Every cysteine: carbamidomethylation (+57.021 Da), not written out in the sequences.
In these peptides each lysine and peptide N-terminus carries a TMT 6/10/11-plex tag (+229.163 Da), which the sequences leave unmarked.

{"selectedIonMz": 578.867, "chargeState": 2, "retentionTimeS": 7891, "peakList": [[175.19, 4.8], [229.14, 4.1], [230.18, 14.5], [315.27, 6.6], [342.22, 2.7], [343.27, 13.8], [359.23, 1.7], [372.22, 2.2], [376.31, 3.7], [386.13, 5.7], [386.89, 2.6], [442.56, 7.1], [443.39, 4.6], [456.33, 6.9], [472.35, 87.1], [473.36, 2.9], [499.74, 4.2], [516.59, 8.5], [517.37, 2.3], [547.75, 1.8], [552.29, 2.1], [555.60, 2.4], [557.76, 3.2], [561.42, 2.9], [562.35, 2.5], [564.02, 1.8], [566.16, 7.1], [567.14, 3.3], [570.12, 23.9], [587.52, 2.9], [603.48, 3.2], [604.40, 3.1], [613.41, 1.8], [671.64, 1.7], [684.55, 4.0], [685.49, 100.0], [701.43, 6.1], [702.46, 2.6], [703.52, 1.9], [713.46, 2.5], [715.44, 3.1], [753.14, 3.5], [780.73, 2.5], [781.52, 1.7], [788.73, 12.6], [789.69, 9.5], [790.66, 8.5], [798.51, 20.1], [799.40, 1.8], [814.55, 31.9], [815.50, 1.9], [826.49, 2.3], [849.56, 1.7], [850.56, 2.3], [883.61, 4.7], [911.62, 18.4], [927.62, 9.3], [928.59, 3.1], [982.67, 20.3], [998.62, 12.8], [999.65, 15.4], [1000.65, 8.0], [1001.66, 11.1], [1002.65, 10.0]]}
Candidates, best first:
#1 IINDLLAR: 0.99
PTMs: only the fixed ones
Formula: C49[13C]4H94N13[15N]O14
Theoretical neutral mass: 1155.7178 Da
Matched intensity: 62%
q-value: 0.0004
From protein: DNA replication ATP-dependent helicase/nuclease DNA2 (DNA2, P51530)
Protein positions: 949-956
Species: Homo sapiens
Precursor neutral mass: 1155.719 Da
Order not shown by the fragments: none
Interpreted peaks:
- y1, 175.19
- y2-NH3, 229.14
- a1, 315.27
- b1, 343.27
- y3, 359.23
- b2, 456.33
- y4, 472.35
- y4+i, 473.36
- parent-H2O²⁺, 570.12
- y5, 587.52
- b4, 685.49
- y6, 701.43
- y6+i, 702.46
- b5, 798.51
- b5+i, 799.40
- y7, 814.55
- y7+i, 815.50
- a6, 883.61
- b6, 911.62
- b7, 982.67

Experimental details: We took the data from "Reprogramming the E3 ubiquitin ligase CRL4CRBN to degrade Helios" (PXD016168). The sample was obtained from Homo sapiens. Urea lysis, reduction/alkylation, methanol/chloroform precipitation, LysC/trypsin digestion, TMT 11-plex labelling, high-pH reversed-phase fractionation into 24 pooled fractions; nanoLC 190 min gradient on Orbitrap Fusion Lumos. Recorded for this sample: run type: fraction series; strain: Jurkat; material: cells; health: T-cell acute lymphoblastic leukemia cell line; time: 4 hours; tmt channels: vehicle (DMSO) x3, ALV1 1 µM, ALV2 1 µM; fraction: 10. Proteolytic enzyme: trypsin. Tandem mass spectra were obtained on Orbitrap Fusion Lumos by means of CID fragmentation. Low-resolution MS/MS; allow 0.5 m/z on fragment masses.